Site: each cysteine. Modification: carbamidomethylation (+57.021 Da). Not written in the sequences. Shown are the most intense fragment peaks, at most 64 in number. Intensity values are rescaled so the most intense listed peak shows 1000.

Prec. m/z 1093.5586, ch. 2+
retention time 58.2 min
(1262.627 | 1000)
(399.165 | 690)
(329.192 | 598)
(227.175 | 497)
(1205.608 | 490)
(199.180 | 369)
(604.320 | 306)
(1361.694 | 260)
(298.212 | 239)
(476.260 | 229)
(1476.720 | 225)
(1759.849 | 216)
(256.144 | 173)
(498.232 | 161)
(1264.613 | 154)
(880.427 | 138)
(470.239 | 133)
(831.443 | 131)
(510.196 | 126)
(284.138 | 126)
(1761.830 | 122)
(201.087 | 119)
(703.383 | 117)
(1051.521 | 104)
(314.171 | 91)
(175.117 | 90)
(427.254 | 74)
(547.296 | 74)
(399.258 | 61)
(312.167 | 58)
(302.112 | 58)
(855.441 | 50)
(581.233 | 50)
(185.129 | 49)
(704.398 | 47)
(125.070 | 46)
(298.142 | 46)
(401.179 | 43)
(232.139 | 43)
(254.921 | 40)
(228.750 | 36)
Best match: LIAEPWDVGPGGYQVGAFPGR
Match probability: 0.99
Other candidates: n/a
Molecular formula: C102H148N26O28
Cleavages seen: 16 of 20
Order taken from the database: P5-W6, P10-G11, G12-Y13
Interpreted peaks:
(1262.627 | 1000) y13
(399.165 | 690) int PWD
(329.192 | 598) y3
(227.175 | 497) b2
(1205.608 | 490) y12
(199.180 | 369) a2
(604.320 | 306) y6
(1361.694 | 260) y14
(298.212 | 239) b3
(476.260 | 229) y4
(1476.720 | 225) y15
(1759.849 | 216) y17
(256.144 | 173) int PW-CO
(498.232 | 161) int PWDV
(1264.613 | 154) none
(880.427 | 138) y17++
(470.239 | 133) none
(831.443 | 131) y8
(510.196 | 126) none
(284.138 | 126) int PW
(1761.830 | 122) none
(201.087 | 119) int AE
(703.383 | 117) y7
(1051.521 | 104) y10
(314.171 | 91) int IAE
(175.117 | 90) y1
(427.254 | 74) b4
(547.296 | 74) y5
(399.258 | 61) a4
(312.167 | 58) y3-NH3
(302.112 | 58) int WD
(855.441 | 50) none
(581.233 | 50) none
(185.129 | 49) int IA
(704.398 | 47) none
(125.070 | 46) none
(298.142 | 46) none
(401.179 | 43) int WDV
(232.139 | 43) y2
(254.921 | 40) none
(228.750 | 36) none

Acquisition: Proteolytic enzyme: trypsin. Data were collected with HCD fragmentation on Q Exactive.